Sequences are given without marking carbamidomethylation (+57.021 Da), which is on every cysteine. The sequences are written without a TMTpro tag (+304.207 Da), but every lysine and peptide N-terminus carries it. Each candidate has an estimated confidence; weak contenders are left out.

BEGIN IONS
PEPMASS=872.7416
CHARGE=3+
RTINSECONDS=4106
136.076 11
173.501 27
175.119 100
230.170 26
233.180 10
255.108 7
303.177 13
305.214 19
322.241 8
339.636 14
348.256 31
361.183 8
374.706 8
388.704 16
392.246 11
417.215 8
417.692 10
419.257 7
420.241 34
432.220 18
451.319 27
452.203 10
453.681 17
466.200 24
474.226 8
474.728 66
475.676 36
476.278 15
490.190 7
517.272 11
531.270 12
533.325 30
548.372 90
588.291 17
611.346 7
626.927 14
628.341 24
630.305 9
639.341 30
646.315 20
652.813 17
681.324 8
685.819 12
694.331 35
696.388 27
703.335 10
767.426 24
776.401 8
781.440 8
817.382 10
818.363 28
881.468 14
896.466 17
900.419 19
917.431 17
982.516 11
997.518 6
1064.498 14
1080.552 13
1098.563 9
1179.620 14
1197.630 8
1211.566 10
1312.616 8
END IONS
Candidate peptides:
1) NGYHGDLNETFFVGDVDEGAR (confidence 0.90)
PTMs: only the fixed ones
Molecular formula: C108[13C]7H167N29[15N]2O39
Monoisotopic mass: 2615.2213 Da
Precursor mass error: -7.0 ppm
Intensity explained: 42%
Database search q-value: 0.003
Source protein: Methionine aminopeptidase (Metap1, D3ZE72)
Fragment matches: 175.119 -> y1; 303.177 -> y3; 432.220 -> y4; 646.315 -> y6; 818.363 -> y8; 917.431 -> y9; 1064.498 -> y10; 1211.566 -> y11; 1312.616 -> y12; 419.257 -> b1; 476.278 -> b2; 639.341 -> b3; 776.401 -> b4; 388.704 -> b4++; 417.215 -> b5++; 474.728 -> b6++; 531.270 -> b7++; 588.291 -> b8++; 652.813 -> b9++; 703.335 -> b10++; 694.331 -> b10-H2O++; 611.346 -> a3; 136.076 -> imm Y; 305.214 -> tag ion

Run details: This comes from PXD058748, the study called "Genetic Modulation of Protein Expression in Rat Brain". Organism: Rattus norvegicus. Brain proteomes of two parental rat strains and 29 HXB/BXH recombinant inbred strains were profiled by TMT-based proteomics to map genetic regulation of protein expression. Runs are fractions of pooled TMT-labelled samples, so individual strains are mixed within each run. Experimental condition: material: whole brain. Proteins were digested with trypsin. Peptides were fragmented with HCD and the spectra were recorded on Orbitrap Fusion.